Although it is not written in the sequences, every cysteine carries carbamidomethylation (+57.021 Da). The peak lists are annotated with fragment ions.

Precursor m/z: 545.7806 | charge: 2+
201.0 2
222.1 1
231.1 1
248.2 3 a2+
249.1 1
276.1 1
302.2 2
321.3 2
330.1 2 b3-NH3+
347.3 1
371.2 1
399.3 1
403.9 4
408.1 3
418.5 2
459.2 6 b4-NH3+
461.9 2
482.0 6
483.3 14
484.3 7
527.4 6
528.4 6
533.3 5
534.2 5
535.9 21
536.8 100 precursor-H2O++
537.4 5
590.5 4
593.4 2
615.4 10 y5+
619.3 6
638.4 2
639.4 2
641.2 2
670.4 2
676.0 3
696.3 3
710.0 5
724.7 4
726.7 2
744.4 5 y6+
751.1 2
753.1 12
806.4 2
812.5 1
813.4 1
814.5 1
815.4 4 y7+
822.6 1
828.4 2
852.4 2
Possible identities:
1. QFAEMYVAK(+4) (0.99)
Modifications: a SILAC label on K9 | Formula: C50H71[2H]4N11O14S | Error: -0.0 ppm | Backbone bonds with an ion: 3 of 8 | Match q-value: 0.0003 | Species: Homo sapiens | Neutral mass: 1089.547 Da | Order not shown by the fragments: Q1-F2, M5-K9

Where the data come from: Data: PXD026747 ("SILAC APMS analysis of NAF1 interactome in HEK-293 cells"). Sample organism: Homo sapiens. The sample: strain: Flp-In T-REx 293; material: cells; time: 3 h induction. Digest: trypsin. MS instrument: LTQ Orbitrap Elite. Fragment m/z values are accurate only to about 0.5.